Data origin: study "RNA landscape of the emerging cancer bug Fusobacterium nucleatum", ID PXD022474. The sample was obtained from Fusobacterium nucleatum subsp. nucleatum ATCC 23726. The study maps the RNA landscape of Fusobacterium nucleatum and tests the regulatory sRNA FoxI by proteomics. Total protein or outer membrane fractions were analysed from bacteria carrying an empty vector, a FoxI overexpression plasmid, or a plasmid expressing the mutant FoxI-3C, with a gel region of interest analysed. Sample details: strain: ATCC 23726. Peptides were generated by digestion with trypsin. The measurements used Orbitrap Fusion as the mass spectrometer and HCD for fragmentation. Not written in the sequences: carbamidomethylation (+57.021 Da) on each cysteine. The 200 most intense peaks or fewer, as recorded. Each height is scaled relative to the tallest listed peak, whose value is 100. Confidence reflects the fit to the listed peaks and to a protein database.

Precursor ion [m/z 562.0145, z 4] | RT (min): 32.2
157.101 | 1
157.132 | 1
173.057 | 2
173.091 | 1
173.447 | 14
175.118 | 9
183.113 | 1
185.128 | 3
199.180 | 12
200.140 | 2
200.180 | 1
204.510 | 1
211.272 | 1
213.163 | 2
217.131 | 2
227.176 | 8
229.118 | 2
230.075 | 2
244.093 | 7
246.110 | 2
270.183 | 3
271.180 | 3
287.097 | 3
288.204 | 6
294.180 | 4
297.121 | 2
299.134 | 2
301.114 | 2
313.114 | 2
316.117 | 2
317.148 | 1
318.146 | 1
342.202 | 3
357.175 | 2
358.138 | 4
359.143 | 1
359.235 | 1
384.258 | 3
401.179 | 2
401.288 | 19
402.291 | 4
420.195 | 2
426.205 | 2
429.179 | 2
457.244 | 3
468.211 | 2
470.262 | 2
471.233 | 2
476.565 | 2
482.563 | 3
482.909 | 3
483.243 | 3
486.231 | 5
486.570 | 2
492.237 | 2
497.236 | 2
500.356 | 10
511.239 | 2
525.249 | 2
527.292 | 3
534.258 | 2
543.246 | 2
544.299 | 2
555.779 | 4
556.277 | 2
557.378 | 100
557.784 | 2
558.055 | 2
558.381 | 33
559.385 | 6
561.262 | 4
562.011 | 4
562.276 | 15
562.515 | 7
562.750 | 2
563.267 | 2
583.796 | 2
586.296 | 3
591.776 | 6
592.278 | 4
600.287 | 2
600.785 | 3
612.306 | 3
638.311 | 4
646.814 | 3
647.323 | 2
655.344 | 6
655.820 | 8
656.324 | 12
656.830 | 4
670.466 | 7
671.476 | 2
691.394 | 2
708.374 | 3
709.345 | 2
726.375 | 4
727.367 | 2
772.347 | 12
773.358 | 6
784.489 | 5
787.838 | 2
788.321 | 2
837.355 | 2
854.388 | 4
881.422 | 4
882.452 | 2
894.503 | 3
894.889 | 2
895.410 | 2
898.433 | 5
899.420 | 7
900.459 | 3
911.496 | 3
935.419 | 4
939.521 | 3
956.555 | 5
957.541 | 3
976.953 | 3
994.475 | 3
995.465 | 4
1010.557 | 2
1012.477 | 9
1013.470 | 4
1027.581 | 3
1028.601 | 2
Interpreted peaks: 246.110 is b3, 294.180 is y2, 299.134 is b4-H2O, 317.148 is b4, 457.244 is y3, 468.211 is y7++, 562.011 is prec++++, 586.296 is y4, 646.814 is b14-H2O++, 655.820 is b14++, 656.324 is b14++ isotope, 656.830 is b14++ 2nd isotope, 772.347 is y6, 773.358 is y6 isotope, 787.838 is y13++, 894.889 is b18++, 899.420 is y16-H2O++, 935.419 is y7
Match: SGTALAAVSALSDKYGEEYFK with a calcium ion in place of two protons (+37.947 Da); the site is not settled - 40%